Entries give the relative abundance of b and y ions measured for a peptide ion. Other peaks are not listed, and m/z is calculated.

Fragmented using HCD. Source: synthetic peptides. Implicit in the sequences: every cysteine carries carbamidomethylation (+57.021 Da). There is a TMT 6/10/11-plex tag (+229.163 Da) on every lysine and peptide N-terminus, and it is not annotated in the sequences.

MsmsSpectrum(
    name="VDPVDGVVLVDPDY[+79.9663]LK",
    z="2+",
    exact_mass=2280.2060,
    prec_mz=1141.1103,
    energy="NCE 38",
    x=[444.266,944.469,755.414,376.276,732.389,329.239,911.504,1337.751,1010.572,489.360,812.435,1059.496,1123.656,640.387,1222.724,1271.649,1526.807,541.318,1158.565,847.416,1370.717,1837.955],
    i=[100.00,62.99,37.01,34.01,18.01,17.00,15.00,13.00,12.00,10.00,9.00,9.00,9.00,7.00,5.00,4.00,4.00,3.00,3.00,2.00,2.00,1.00],
    annotation=["b2","y5","b5","y1","y3","b1","b7","b11","b8","y2","b6","y6","b9","b4","b10","y8","y11","b3","y7","y4","y9","y14"]
)

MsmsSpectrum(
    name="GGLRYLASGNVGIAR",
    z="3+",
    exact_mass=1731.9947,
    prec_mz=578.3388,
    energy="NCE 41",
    x=[175.119,609.843,687.888,307.203,844.464,773.426,416.262,457.297,552.822,686.394,344.213,246.156,659.377,957.548,515.330,1120.611,779.949,388.734,629.373,744.430,480.795,524.311,445.276,1218.679,287.192,359.240,638.860,723.912,1104.636,1374.769],
    i=[100.00,85.99,56.01,41.99,33.01,32.01,28.00,23.00,20.00,18.99,17.00,13.00,13.00,13.00,11.00,11.00,9.00,7.00,7.00,7.00,6.00,6.00,5.00,5.00,4.00,4.00,2.00,2.00,2.00,2.00],
    annotation=["y1","b10²⁺","b12²⁺","b4²⁺","y9","y8","y4","b3","b9²⁺","y7","b2","y2","b11²⁺","y10","y5","y11","b14²⁺","b5²⁺","y6","b13²⁺","b7²⁺","b8²⁺","b6²⁺","b10","b1","y3","y12²⁺","y14²⁺","b9","b12"]
)

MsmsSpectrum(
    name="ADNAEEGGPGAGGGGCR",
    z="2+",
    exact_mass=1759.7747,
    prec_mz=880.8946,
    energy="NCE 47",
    x=[416.234,530.277,175.119,730.357,902.390,301.207,601.314,973.442,859.399,788.347,1031.432,563.235,845.368,916.421,392.171,506.214,634.273,1231.512,1345.555],
    i=[100.00,56.98,37.01,36.01,34.01,30.00,28.00,23.00,15.00,12.00,12.00,11.00,11.00,11.00,8.00,8.00,6.00,6.00,6.00],
    annotation=["b2","b3","y1","b5","y11","b1","b4","b8","b6","y9","y12","y6","y10","b7","y3","y5","y7","y14","y15"]
)

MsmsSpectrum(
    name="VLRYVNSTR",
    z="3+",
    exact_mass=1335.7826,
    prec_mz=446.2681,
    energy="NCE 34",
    x=[175.119,477.242,299.716,576.310,329.239,581.843,487.803,739.373,531.319,442.323,363.199,504.783,430.781,276.167,381.247,448.241],
    i=[100.00,97.02,49.00,39.99,37.99,37.01,36.01,34.01,28.00,26.00,23.00,21.00,17.00,10.00,10.00,6.00],
    annotation=["y1","y4","b3²⁺","y5","b1","b8²⁺","b6²⁺","y6","b7²⁺","b2","y3","y8²⁺","b5²⁺","y2","b4²⁺","y7²⁺"]
)

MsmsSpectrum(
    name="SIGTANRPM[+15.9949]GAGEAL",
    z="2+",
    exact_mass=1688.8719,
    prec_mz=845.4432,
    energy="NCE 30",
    x=[317.202,430.286,744.377,465.272,779.896,588.355,659.393,773.435,487.308,761.350,929.537,1260.600,203.139,651.345,1373.684,587.316,679.856,132.102,517.262,615.827],
    i=[100.00,68.99,64.01,34.01,33.01,28.00,24.00,24.00,20.00,20.00,18.99,16.00,13.00,10.00,8.00,7.00,7.00,6.00,6.00,5.00],
    annotation=["b1","b2","b13²⁺","b7²⁺","b14²⁺","b4","b5","b6","b3","y8","b7","y13","y2","b11²⁺","y14","b9²⁺","b12²⁺","y1","y6","b10²⁺"]
)

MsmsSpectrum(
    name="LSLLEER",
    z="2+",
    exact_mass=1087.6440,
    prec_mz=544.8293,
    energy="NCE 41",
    x=[304.162,175.119,543.370,430.286,656.454,785.497,343.254,746.404,546.288,659.372,433.204],
    i=[100.00,91.99,91.02,56.01,52.00,36.01,28.00,26.00,8.00,7.00,5.00],
    annotation=["y2","y1","b3","b2","b4","b5","b1","y6","y4","y5","y3"]
)

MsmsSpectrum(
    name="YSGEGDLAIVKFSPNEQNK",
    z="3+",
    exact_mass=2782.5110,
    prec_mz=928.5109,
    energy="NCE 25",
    x=[913.509,973.577,796.458,838.378,869.993,958.516,1045.548,824.975,1192.616,1196.150,376.276,393.234,775.441,1022.499,1059.602,1083.578,1135.583,480.266,618.377,666.330,881.517,1147.607,1152.634,1204.629],
    i=[100.00,79.98,70.02,60.01,60.01,60.01,39.99,30.00,30.00,30.00,20.00,20.00,20.00,20.00,20.00,20.00,20.00,10.00,10.00,10.00,10.00,10.00,10.00,10.00],
    annotation=["b13²⁺","y13²⁺","b11²⁺","b6","b12²⁺","y6","y7","y10²⁺","y8","y18²⁺","y1","b1","y9²⁺","b8","y15²⁺","b16²⁺","b9","b2","y3","b4","y11²⁺","b17²⁺","y17²⁺","b18²⁺"]
)

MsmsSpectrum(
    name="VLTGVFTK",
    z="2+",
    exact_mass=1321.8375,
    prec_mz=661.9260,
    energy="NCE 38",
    x=[329.239,442.323,994.613,624.392,376.276,881.529,780.482,699.460,477.323,600.392,543.370,846.529,723.460,947.576],
    i=[100.00,54.00,50.00,47.00,45.00,42.99,36.01,35.01,34.01,30.00,26.00,16.00,9.00,8.00],
    annotation=["b1","b2","y7","y3","y1","y6","y5","b5","y2","b4","b3","b6","y4","b7"]
)

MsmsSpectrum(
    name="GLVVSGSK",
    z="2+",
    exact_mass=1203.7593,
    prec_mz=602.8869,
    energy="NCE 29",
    x=[607.361,499.344,598.413,706.430,400.276,805.498,685.445,520.329,376.276,287.192,463.308,829.498],
    i=[100.00,89.99,79.00,79.00,75.00,54.00,43.99,40.99,35.01,12.00,10.00,10.00],
    annotation=["y4","b3","b4","y5","b2","y6","b5","y3","y1","b1","y2","b7"]
)